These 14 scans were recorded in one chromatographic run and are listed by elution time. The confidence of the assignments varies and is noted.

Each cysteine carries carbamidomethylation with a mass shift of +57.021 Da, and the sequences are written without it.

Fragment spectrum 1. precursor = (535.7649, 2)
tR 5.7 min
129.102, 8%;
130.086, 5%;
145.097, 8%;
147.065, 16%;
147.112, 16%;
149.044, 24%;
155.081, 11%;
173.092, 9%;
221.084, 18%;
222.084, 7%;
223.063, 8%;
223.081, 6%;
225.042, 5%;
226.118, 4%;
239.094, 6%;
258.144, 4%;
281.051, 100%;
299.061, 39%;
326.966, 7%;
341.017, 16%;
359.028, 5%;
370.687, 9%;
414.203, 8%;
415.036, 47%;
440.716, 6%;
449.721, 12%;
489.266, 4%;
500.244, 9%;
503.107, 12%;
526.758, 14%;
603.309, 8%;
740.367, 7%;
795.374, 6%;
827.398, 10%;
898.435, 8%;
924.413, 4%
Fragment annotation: {"y1 +K": 147.112, "y5": 489.266, "y6 +N": 603.309, "y7 +H": 740.367, "y7^2+": 370.687, "y8 +S": 827.398, "y8^2+": 414.203, "y9 +A": 898.435, "y9^2+": 449.721, "y10^2+ +T": 500.244, "b2 +AT": 173.092, "b9": 795.374, "b10 +E": 924.413, "y1-18": 129.102, "y1-17": 130.086, "y2-18": 258.144, "y9-18^2+": 440.716, "b2-18": 155.081, "b3-18": 226.118, "a2": 145.097, "prec-18^2+": 526.758}
Possible identities:
* ATASHNAAAEK, secure

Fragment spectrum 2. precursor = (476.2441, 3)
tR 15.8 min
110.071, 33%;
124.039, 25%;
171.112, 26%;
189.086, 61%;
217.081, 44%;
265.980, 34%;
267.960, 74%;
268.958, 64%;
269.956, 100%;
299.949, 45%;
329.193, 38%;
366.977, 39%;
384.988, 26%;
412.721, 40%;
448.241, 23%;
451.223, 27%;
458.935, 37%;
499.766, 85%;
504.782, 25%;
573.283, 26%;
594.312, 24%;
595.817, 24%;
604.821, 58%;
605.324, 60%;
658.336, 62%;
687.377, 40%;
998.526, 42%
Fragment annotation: {"y6": 687.377, "y7^2+ +H": 412.721, "y8^2+ +A": 448.241, "y9^2+ +I": 504.782, "y11^2+ +EA": 604.821, "b2 +SE": 217.081, "y11-18^2+": 595.817, "a2": 189.086, "imm(H)": 110.071, "y11^2+ 13C": 605.324}
Possible identities:
* SEEAIAHQAELAR at M+2, probable

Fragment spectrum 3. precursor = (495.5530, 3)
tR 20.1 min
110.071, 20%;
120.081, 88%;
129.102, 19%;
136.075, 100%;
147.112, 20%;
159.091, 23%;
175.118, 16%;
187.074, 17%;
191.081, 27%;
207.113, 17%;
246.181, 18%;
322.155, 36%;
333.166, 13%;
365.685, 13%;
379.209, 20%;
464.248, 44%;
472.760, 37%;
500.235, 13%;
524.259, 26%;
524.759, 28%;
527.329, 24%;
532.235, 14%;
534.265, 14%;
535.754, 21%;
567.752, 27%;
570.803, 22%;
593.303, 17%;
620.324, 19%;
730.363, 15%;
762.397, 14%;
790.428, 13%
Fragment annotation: {"y1 +R": 175.118, "y3 +GF": 379.209, "y5 +VD": 593.303, "y6 +H": 730.363, "y6^2+": 365.685, "y9^2+ +GEM[Oxidation]": 532.235, "y10^2+ +A": 567.752, "y9-64^2+": 500.235, "y10-64^2+": 535.754, "a2": 322.155, "imm(H)": 110.071, "imm(F)": 120.081, "imm(Y)": 136.075, "imm(W)": 159.091}
Possible identities:
* YWAGEM[Oxidation]HVDGFR at M+1, secure

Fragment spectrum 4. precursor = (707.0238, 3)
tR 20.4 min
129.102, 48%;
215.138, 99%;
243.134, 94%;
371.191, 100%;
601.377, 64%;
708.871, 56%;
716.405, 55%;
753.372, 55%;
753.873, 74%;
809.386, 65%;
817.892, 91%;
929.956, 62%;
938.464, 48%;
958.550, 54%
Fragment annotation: {"y5": 601.377, "y6 +D": 716.405, "y13^2+": 753.372, "y14^2+ +E": 817.892, "y16^2+ +QL": 938.464, "b2 +IE": 243.134, "b3 +Q": 371.191, "y14-17^2+": 809.386, "y16-17^2+": 929.956, "a2": 215.138, "y13^2+ 13C": 753.873}
Possible identities:
* IEQLEM[Oxidation]NDTAQLDGLKQR at M+1, probable

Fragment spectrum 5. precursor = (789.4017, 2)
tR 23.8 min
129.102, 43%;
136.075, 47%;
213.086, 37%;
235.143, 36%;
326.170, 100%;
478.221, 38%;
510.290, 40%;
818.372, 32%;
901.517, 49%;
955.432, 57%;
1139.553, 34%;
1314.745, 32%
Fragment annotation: {"y8": 818.372, "y9 +H": 955.432, "y9^2+": 478.221, "y11 +AI": 1139.553, "b2 +PD": 213.086, "b3 +L": 326.170, "b5 +IA": 510.290}
Possible identities:
* PDLIAIHQDASGNAR, probable

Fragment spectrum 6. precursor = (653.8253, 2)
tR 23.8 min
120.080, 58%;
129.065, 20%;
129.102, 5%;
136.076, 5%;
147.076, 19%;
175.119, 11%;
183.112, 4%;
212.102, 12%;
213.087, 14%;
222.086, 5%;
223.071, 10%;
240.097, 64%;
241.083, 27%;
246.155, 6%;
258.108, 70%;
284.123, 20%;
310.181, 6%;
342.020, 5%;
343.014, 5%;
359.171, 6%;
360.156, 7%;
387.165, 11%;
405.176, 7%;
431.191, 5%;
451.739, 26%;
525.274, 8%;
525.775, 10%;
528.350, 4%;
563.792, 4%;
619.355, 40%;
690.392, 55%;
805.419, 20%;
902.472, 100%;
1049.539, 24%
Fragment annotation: {"y1 +R": 175.119, "y2 +A": 246.155, "y5 +PYI": 619.355, "y5^2+": 310.181, "y6 +A": 690.392, "y7 +D": 805.419, "y8 +P": 902.472, "y8^2+": 451.739, "y9 +F": 1049.539, "y9^2+": 525.274, "b2 +EQ": 258.108, "b3 +F": 405.176, "b2-18": 240.097, "b2-17": 241.083, "b3-18": 387.165, "PD internal": 213.087, "PDA internal": 284.123, "FPD internal": 360.156, "FPDA internal": 431.191, "imm(F)": 120.080, "imm(Y)": 136.076, "y9^2+ 13C": 525.775}
Possible identities:
* EQFPDAPYIAR, secure

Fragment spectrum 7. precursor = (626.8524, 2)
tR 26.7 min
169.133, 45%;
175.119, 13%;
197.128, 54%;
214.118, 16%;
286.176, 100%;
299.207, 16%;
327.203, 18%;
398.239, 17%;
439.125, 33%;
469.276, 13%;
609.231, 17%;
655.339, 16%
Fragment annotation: {"y3 +PVA": 286.176, "b3 +AAA": 214.118, "b4 +L": 327.203, "b5 +A": 398.239, "b6 +A": 469.276, "b8 +AD": 655.339, "a4": 299.207, "PV-28 internal": 169.133, "PV internal": 197.128}
Possible identities:
* AAALAAADPTIPVA at M+1, probable

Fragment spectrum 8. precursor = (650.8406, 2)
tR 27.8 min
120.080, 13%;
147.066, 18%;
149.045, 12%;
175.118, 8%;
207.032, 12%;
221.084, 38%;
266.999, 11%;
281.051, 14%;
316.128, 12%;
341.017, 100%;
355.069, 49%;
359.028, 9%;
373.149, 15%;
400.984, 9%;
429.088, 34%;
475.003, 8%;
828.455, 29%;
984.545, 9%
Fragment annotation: {"y1 +R": 175.118, "y8": 828.455, "y10 +GV": 984.545, "b2 +WE": 316.128, "b3 +G": 373.149}
Possible identities:
* WEGVPSVADALR at M+1, probable

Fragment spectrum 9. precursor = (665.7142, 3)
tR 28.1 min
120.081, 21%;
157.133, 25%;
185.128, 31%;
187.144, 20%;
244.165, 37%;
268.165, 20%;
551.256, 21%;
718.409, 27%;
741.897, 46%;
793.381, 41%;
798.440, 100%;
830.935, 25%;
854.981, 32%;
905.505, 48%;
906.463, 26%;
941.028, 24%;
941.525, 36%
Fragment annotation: {"y2 +PK": 244.165, "y14^2+": 741.897, "y15^2+ +L": 798.440, "y16^2+ +L": 854.981, "y17^2+ +T": 905.505, "y18^2+ +A": 941.028, "b2 +IA": 185.128, "b14^2+": 718.409, "b3-18": 268.165, "a2": 157.133, "y18^2+ 13C": 941.525}
Possible identities:
* IATLLGQRPDALSVDLSPK at M+1, probable

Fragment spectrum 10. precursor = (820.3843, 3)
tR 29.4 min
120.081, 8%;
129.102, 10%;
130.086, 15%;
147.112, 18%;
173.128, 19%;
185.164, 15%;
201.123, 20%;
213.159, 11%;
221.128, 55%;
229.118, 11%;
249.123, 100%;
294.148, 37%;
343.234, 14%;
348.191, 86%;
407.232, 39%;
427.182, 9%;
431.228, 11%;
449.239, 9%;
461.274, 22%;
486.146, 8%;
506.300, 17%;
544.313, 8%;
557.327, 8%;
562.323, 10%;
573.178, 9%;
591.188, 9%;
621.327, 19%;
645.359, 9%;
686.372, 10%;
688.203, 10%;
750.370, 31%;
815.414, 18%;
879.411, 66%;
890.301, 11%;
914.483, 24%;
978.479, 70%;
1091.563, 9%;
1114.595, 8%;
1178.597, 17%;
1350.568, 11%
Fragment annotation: {"y1 +K": 147.112, "y2 +M[Oxidation]": 294.148, "y3 +L": 407.232, "y4 +V": 506.300, "y5 +D": 621.327, "y6 +E": 750.370, "y7 +E": 879.411, "y8 +V": 978.479, "y9 +I": 1091.563, "y10 +S": 1178.597, "b2 +TF": 249.123, "b3 +V": 348.191, "b4 +I": 461.274, "b5 +T": 562.323, "y1-18": 129.102, "y1-17": 130.086, "y3-64": 343.234, "y5-64": 557.327, "y6-64": 686.372, "y7-64": 815.414, "y8-64": 914.483, "y10-64": 1114.595, "b5-18": 544.313, "b6-18": 645.359, "b13-18": 1350.568, "a2": 221.128, "SI-28 internal": 173.128, "VI-28 internal": 185.164, "SI internal": 201.123, "VI internal": 213.159, "VE internal": 229.118, "imm(F)": 120.081}
Possible identities:
* TFVITTDSDGN[Deamidated]ESIVEEDVLM[Oxidation]K, probable

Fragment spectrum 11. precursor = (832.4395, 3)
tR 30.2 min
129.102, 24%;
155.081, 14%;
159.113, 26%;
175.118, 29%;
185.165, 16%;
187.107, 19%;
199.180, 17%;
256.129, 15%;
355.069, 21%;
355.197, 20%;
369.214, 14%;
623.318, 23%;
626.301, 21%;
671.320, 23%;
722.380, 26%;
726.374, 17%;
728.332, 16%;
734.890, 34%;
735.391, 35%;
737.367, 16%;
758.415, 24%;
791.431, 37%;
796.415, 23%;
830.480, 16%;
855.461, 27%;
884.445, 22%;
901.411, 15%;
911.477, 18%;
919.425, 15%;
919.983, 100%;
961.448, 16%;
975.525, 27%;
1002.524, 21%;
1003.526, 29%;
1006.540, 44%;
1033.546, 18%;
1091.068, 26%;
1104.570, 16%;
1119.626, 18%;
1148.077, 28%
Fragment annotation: {"y1 +R": 175.118, "y6": 626.301, "y8 +AV": 796.415, "y10 +PI": 1006.540, "y11 +L": 1119.626, "y17^2+": 884.445, "b2 +SV": 187.107, "b3-18": 256.129, "b4-18": 355.197, "a2": 159.113}
Possible identities:
* SVSVLLQDM[Oxidation]Q[Deamidated]GSILPIAVAHGEGR at M+1, favoured
* SVSVLLQ[Deamidated]DM[Oxidation]QGSILPIAVAHGEGR at M+1, outside chance

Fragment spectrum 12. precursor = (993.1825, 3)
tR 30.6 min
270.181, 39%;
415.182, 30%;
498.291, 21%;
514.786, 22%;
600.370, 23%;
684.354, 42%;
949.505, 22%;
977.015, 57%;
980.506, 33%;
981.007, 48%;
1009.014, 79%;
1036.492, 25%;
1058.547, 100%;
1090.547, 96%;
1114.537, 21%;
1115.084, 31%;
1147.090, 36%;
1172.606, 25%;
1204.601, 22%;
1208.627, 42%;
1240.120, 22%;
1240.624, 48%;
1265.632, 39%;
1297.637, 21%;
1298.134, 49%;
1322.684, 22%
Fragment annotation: {"y18^2+": 980.506, "y19^2+ +G": 1009.014, "y20^2+ +Y": 1090.547, "y21^2+ +I": 1147.090, "y22^2+ +D": 1204.601, "y23^2+ +A": 1240.120, "y24^2+ +D": 1297.637, "b3 +VGI": 270.181, "b5 +LD": 498.291, "b7 +AD": 684.354, "y19-64^2+": 977.015, "y20-64^2+": 1058.547, "y21-64^2+": 1115.084, "y22-64^2+": 1172.606, "y24-64^2+": 1265.632, "LDAD internal": 415.182, "y18^2+ 13C": 981.007, "y23^2+ 13C": 1240.624, "y24^2+ 13C": 1298.134}
Possible identities:
* VGILDADIYGPSQGVM[Oxidation]FGIAEGTRPQIR at M+1, probable

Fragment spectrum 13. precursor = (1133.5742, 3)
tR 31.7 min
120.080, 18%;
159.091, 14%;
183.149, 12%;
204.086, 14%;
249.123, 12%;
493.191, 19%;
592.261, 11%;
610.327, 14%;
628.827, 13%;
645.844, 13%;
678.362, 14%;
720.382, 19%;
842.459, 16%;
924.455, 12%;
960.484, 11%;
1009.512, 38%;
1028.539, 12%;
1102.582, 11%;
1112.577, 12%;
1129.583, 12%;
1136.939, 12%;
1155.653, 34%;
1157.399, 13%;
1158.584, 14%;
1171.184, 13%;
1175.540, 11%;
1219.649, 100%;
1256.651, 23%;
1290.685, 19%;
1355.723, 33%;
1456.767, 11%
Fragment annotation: {"y9": 1009.512, "y11 +PI": 1219.649, "y11^2+": 610.327, "y12 +A": 1290.685, "y12^2+": 645.844, "b8": 842.459, "b9 +W": 1028.539, "b11 +EV": 1256.651, "b11^2+": 628.827, "b12 +V": 1355.723, "b12^2+": 678.362, "b13 +T": 1456.767, "b16^2+ +FED": 924.455, "y11-64": 1155.653, "TF internal": 249.123, "TFED internal": 493.191, "imm(F)": 120.080, "imm(W)": 159.091}
Possible identities:
* KLIAETDAWEVVTFEDASTAPISYM[Oxidation]RPVAAV at M+2, probable

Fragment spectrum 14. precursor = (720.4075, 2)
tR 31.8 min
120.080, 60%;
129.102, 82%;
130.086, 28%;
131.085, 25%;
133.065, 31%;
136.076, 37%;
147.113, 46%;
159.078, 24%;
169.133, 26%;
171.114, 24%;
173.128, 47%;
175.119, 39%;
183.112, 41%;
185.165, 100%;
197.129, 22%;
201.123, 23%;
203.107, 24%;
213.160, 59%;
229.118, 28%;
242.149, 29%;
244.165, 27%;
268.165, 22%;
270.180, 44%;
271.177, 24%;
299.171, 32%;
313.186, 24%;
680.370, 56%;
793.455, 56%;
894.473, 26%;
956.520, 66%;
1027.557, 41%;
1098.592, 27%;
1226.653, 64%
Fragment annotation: {"y1 +R": 175.119, "y6": 680.370, "y7 +L": 793.455, "y8 +Y": 956.520, "y9 +A": 1027.557, "y10 +A": 1098.592, "y12 +GA": 1226.653, "b2 +VL": 213.160, "b3 +G": 270.180, "a2": 185.165, "TG internal": 159.078, "LG internal": 171.114, "LS-28 internal": 173.128, "LS-18 internal": 183.112, "LS internal": 201.123, "LGA internal": 242.149, "LGAA internal": 313.186, "imm(F)": 120.080, "imm(Y)": 136.076}
Possible identities:
* VLGAAAYLFTGLSR at M+1, uncertain
* VIGAAAYLFTGLSR at M+1, uncertain
The sequence fits with Ile and with Leu.

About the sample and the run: Experimental condition: material: biological traces on historical clothing; extract: SDS-PAGE single band, trypsin digest. Protein digestion was performed with trypsin. The data come from Orbitrap Astral.